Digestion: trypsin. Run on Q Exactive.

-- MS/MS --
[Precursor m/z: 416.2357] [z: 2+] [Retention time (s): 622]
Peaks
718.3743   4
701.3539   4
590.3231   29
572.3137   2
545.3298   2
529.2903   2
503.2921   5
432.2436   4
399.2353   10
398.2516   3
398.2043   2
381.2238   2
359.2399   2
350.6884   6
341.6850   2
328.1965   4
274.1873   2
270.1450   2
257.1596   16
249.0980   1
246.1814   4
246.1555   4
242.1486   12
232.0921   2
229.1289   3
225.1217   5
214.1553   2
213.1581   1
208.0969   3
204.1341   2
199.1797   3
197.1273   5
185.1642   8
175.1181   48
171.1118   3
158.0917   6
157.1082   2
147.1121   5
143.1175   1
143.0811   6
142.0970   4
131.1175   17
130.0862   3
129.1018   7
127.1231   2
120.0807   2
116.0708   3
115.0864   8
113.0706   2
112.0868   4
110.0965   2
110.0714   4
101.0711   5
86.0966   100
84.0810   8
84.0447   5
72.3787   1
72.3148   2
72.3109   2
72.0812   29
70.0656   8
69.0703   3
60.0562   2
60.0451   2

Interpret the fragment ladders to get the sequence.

For the precursor at m/z 416.2357 in charge state 2+, the neutral mass is 830.457 Da.

Beginning at water plus a proton (19.018), read the y ions from the C-terminus:
y1 175.1181: +156.1003 = R
y2 246.1555: +71.0374 = A
y3 359.2399: +113.0844 = L/I
y5 503.2921: +144.0522 = a gap (could be G + S, in either order)
y6 590.3231: +87.0310 = S
y7 718.3743: +128.0512 = Q
From the last y ion to the intact peptide (MH+): 113.09 = L/I

Together the steps give LQS{144.0522}LAR, with each open stretch written as its mass. Each L may be isoleucine.

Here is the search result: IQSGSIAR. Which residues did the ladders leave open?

144.0522 Da is GS, whose residues add up to 144.053.
The peptide's calculated mass is 830.461 Da.

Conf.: firm
Annotated peaks:
60.0451 → Imm-S
84.0447 → Imm-Q-NH3
86.0966 → Imm-L/I
101.0711 → Imm-Q
112.0868 → Imm-R-NH3
157.1082 → y1-H2O
158.0917 → y1-NH3
175.1181 → y1
214.1553 → a2
225.1217 → b2-NH3
229.1289 → y2-NH3
232.0921 → internal-SGS
242.1486 → b2
246.1555 → y2
350.6884 → y7-H2O 2+
359.2399 → y3
503.2921 → y5
572.3137 → y6-H2O
590.3231 → y6
701.3539 → y7-NH3
718.3743 → y7